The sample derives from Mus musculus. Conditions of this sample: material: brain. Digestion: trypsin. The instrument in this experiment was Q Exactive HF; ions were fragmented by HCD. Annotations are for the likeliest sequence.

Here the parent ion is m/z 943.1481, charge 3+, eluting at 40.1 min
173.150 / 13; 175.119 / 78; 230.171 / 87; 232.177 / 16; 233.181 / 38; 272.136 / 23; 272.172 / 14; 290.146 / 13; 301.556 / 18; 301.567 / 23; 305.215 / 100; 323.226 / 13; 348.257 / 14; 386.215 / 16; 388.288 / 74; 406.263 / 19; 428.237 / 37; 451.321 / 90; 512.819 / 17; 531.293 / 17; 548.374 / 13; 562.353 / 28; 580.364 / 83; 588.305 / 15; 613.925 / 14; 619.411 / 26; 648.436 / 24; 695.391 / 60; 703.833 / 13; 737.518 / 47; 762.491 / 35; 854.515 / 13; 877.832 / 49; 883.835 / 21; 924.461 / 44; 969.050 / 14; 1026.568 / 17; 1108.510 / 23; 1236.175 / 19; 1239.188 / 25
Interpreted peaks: 305.215 -> intact tag, 451.321 -> y1, 562.353 -> y2-H2O, 580.364 -> y2, 613.925 -> b3²⁺, 648.436 -> b4-H3PO4²⁺, 695.391 -> y3, 737.518 -> b1, 762.491 -> b6-H3PO4²⁺, 924.461 -> y5, 1108.510 -> y7-H3PO4
Assignment: (tmtpro)-K(tmtpro)K(tmtpro)GS(ph)LDS(ph)DNDDEK(tmtpro)
Probability correct: 99%
Modifications: a TMTpro tag on the N-terminus, a TMTpro tag on K1, a TMTpro tag on K2, phosphorylation on S4, phosphorylation on S7 and a TMTpro tag on K13 | Error: +1.0 ppm | Bonds covered: 6 of 12 | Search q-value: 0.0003 | Source protein: Anion exchange protein (Slc4a4, E9Q8N8) | Location: 1023-1035 | Organism: Mus musculus